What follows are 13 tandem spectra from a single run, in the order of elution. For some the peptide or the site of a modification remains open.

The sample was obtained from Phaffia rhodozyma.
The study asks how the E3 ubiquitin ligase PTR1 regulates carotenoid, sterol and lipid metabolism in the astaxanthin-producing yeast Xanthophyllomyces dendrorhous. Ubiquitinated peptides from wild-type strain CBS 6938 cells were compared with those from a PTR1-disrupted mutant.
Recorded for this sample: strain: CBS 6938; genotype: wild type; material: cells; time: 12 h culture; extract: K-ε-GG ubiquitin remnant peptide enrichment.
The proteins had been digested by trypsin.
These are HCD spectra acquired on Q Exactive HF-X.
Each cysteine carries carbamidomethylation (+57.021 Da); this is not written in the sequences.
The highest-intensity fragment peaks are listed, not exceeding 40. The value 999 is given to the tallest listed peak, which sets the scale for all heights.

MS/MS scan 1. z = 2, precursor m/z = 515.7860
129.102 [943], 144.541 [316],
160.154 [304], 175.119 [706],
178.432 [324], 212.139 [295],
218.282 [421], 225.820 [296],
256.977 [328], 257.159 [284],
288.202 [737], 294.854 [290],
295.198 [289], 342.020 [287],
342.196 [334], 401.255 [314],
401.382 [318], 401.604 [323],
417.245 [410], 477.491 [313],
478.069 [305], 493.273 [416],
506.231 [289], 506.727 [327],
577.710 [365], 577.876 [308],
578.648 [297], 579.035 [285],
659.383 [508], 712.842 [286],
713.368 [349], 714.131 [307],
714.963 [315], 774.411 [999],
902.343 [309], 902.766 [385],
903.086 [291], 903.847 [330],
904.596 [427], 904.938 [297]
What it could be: no peptide assigned

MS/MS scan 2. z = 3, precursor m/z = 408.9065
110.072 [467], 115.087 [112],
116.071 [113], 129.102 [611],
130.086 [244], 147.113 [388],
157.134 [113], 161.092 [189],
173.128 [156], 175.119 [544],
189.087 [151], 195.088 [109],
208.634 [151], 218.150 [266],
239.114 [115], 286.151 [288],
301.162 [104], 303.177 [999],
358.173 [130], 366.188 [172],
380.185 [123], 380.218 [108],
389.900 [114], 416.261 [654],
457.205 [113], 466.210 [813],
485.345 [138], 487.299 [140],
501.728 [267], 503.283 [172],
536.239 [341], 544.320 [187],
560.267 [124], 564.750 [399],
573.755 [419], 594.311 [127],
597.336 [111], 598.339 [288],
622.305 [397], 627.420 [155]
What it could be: unassigned

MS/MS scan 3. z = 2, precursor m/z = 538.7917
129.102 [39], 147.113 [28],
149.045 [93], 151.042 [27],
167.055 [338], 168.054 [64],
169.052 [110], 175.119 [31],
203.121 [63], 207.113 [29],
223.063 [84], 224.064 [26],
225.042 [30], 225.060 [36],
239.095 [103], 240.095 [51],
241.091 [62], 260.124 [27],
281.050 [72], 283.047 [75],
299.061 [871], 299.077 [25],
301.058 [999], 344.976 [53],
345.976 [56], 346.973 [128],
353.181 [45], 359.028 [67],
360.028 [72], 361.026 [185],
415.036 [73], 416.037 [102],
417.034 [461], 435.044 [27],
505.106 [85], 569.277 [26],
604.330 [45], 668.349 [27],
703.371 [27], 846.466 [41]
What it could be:
1. MVK(gg)AGTLDK, probability 0.60
Peaks accounted for: a2 203.121; y6 604.330; y7 846.466; y1-H2O 129.102; y1 147.113

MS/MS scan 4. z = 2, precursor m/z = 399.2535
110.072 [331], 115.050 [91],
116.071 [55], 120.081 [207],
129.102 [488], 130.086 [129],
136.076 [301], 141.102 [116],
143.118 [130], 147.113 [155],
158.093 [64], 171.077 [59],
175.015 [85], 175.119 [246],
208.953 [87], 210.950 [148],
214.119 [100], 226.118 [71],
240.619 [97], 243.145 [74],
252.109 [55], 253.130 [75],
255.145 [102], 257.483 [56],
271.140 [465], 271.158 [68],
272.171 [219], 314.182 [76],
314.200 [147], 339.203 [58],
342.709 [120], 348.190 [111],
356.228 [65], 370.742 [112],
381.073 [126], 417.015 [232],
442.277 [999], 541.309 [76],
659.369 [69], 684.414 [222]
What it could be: unassigned

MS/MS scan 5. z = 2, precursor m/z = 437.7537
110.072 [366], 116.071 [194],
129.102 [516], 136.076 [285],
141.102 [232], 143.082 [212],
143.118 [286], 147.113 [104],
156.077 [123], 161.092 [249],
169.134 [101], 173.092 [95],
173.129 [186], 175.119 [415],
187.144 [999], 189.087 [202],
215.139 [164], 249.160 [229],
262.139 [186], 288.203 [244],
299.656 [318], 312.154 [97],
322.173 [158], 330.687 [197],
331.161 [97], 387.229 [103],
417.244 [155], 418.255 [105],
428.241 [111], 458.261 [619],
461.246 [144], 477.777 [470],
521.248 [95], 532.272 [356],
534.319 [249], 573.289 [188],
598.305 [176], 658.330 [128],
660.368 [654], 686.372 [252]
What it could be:
1. TLKDELR, probability 0.95
Peaks accounted for: a2 187.144; y5 660.368; b4 458.261; y1 175.119; y4 532.272; y2 288.203; y5^2 330.687; b2 215.139; y5-NH3^2 322.173; y3 417.244; y6^2 387.229

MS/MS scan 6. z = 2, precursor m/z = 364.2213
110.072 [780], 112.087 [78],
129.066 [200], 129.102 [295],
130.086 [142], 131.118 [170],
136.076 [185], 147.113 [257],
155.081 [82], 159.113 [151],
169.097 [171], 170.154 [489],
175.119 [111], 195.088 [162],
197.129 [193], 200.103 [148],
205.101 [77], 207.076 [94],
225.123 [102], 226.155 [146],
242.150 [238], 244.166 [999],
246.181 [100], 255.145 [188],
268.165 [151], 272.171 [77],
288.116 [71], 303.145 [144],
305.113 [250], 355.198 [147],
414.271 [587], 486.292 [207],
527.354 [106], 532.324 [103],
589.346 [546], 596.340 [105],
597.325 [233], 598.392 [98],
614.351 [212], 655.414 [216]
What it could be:
1. GAIELPK, probability 0.30
Peaks accounted for: y2 244.166; y1-H2O 129.102; y1 147.113; b3 242.150; y4 486.292; b2 129.066; y2-H2O 226.155; y1-NH3 130.086

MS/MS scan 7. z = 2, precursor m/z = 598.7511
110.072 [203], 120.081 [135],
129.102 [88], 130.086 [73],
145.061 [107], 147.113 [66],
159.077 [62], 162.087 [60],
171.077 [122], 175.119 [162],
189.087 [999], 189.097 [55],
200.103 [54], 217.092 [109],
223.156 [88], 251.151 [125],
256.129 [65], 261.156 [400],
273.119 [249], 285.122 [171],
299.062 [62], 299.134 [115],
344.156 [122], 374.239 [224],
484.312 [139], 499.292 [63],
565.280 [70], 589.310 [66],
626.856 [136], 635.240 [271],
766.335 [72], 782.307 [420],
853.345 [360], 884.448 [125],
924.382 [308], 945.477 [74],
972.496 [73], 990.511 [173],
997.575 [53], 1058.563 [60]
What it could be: none found

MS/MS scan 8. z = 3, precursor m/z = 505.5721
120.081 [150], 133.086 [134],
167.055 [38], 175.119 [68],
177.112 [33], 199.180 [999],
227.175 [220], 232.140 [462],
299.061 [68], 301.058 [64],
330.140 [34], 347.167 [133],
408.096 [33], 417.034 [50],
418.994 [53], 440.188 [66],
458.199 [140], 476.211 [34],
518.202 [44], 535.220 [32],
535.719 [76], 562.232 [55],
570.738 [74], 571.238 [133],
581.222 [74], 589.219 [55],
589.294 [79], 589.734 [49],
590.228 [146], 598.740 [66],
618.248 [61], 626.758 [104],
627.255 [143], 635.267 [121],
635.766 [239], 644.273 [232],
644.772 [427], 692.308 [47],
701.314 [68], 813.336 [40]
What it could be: no confident match

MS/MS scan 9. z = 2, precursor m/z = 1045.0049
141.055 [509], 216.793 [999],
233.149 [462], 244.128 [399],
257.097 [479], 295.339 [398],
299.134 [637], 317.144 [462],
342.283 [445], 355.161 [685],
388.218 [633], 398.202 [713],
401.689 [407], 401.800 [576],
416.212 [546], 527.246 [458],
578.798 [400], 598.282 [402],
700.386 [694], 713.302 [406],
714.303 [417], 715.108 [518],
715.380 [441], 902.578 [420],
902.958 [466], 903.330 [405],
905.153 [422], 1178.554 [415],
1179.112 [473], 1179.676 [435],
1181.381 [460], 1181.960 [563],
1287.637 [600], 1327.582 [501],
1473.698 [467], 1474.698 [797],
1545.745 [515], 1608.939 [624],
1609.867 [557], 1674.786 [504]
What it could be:
1. TASGVEAGEGEEGSKPQEITL, probability 0.90
Peaks accounted for: y14 isotope 1474.698; b5-H2O 398.202; y6 700.386; internal PQE 355.161; b4-H2O 299.134; a5 388.218; y12 1287.637; b5 416.212; y14 1473.698; y2 233.149; b4 317.144; b6-H2O 527.246; b7-H2O 598.282; internal SGV 244.128

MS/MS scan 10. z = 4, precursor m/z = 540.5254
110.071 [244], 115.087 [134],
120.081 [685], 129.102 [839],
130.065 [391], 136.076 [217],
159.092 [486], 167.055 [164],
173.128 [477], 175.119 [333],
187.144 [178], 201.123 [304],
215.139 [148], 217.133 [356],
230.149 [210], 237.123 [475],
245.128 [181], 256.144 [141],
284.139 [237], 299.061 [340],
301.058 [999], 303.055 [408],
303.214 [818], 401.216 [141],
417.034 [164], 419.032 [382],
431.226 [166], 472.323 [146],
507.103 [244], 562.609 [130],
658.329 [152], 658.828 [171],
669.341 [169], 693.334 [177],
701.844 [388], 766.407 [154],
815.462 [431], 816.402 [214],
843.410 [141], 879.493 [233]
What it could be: no reliable match

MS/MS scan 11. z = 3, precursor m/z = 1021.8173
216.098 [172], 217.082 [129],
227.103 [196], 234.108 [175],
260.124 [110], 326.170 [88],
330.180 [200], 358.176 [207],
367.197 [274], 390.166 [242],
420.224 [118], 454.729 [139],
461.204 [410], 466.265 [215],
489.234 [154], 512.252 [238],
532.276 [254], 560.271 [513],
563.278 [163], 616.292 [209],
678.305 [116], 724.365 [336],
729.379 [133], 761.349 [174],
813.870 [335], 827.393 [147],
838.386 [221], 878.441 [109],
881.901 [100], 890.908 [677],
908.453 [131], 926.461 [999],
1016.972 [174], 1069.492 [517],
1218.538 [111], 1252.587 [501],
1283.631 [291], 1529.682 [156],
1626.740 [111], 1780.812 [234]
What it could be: unidentified

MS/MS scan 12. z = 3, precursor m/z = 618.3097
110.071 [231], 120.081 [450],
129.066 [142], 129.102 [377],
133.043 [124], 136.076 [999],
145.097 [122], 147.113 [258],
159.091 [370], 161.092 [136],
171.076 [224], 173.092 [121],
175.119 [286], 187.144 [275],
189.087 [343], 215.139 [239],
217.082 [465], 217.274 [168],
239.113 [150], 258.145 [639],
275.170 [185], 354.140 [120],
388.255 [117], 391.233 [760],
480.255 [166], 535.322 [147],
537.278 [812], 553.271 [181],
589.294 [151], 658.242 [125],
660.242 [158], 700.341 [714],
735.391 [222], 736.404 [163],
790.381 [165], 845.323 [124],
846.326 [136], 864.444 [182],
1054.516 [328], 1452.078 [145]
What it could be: no confident match

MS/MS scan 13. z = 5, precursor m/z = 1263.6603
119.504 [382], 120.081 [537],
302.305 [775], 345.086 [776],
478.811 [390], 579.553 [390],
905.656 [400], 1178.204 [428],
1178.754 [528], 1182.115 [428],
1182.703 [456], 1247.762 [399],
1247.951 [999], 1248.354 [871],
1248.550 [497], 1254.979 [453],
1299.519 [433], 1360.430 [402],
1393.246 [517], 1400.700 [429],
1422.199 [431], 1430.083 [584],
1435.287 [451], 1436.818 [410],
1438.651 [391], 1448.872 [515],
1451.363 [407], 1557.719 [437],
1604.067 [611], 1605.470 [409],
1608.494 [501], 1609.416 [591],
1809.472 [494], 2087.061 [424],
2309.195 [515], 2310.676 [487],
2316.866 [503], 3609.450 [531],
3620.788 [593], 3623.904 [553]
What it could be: unassigned